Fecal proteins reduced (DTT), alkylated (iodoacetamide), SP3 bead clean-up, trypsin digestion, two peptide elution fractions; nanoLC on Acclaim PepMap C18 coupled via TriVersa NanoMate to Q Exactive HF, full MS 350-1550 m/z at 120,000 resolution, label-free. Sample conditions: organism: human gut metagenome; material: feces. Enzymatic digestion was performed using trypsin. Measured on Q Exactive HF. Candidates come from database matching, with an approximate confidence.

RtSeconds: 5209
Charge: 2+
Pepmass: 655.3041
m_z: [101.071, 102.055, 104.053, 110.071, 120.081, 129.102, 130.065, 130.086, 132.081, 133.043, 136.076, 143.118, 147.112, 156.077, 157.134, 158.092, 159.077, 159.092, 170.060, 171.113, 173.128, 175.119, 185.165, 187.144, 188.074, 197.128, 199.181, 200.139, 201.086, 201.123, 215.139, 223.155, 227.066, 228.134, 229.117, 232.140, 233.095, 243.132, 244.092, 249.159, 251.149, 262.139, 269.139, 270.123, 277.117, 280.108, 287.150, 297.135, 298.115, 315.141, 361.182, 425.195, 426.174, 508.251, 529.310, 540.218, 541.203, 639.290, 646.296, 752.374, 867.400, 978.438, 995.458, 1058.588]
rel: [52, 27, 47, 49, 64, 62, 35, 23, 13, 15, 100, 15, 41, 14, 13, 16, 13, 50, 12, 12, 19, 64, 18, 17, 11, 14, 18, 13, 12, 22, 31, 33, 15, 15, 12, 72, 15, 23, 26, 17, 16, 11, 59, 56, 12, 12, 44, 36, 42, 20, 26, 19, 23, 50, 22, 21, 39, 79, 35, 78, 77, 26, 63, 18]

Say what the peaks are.
y1: 175.12
y2: 232.14
y3: 361.18
y4: 508.25
y5: 639.29
y6: 752.37
y7: 867.40
y8: 995.46
b2: 315.14
y1-NH3: 158.09
y8-NH3: 978.44
b2-H2O: 297.14
b2-NH3: 298.12
b3-H2O: 425.20
b3-NH3: 426.17
b4-H2O: 540.22
b4-NH3: 541.20
a1: 101.07
a2: 287.15
p-H2O^2: 646.30
internal DL-CO: 201.12
internal DL: 229.12
internal QD: 244.09
internal FE: 277.12
Imm-E: 102.06
Imm-M: 104.05
Imm-F: 120.08
Imm-W: 159.09

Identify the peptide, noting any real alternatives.
QWQDLMFEGR
Assignment confidence: very strong, 99%

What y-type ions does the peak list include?
y1, y2, y3, y4, y5, y6, y7 and y8.

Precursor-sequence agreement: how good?
Referenced to the computed m/z of 655.3033, the error is +1.2 ppm.

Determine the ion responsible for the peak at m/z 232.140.
The ion observed at m/z 232.140 is y2. It represents the last 2 residues (GR), charge 1+.

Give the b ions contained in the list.
b2.